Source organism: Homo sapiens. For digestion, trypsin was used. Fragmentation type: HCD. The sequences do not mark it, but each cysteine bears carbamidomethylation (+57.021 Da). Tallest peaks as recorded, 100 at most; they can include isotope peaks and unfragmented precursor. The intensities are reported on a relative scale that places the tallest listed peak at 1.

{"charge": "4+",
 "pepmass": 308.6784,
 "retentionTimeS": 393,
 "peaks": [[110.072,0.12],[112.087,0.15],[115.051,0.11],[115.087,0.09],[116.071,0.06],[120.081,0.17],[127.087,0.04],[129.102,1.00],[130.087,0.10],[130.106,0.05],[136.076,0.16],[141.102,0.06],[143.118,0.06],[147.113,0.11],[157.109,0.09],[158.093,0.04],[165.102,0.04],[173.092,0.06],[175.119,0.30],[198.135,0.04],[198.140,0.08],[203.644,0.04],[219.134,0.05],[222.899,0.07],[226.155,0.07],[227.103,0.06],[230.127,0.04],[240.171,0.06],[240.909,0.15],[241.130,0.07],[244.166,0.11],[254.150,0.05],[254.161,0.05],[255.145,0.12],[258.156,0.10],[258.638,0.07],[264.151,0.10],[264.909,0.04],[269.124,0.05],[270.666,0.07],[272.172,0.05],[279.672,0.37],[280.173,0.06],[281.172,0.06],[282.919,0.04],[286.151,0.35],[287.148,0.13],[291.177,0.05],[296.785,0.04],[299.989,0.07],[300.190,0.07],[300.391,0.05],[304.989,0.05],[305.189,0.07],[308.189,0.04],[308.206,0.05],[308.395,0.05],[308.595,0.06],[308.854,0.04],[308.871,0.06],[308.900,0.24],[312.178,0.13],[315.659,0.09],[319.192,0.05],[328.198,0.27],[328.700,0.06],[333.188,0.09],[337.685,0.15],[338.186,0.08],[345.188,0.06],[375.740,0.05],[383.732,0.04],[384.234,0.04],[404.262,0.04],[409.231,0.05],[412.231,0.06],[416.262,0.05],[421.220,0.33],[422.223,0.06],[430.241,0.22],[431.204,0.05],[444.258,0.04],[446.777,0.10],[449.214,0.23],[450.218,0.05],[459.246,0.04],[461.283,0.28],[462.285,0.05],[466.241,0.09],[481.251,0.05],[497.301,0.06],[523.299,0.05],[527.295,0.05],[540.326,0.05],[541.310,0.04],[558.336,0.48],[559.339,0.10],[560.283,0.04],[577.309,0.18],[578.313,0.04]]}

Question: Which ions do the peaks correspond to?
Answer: 112.09 imm(R-NH3), 129.10 y1-H2O, 130.09 y1-NH3, 130.11 y1-H2O isotope, 136.08 imm(Y), 147.11 y1, 219.13 y6+++, 258.16 a2, 269.12 b2-NH3, 270.67 y5-H2O++, 279.67 y5++, 280.17 y5++ isotope, 286.15 b2, 319.19 y6-H2O++, 328.20 y6++, 328.70 y6++ isotope, 337.69 b5++, 338.19 b5++ isotope, 383.73 y7-NH3++, 384.23 y7-NH3++ isotope, 404.26 y3, 412.23 internal PGTR, 421.22 a3, 422.22 a3 isotope, 431.20 b3-H2O, 444.26 y4-NH3, 449.21 b3, 450.22 b3 isotope, 461.28 y4, 462.29 y4 isotope, 540.33 y5-H2O, 541.31 y5-NH3, 558.34 y5, 559.34 y5 isotope, 560.28 b4-NH3, 577.31 b4, 578.31 b4 isotope

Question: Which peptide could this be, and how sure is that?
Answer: REYKPPGTRK
Probability correct: 99%

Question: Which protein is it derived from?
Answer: Dual specificity tyrosine-phosphorylation-regulated kinase 1A (DYRK1A, Q13627), residues 413 to 422.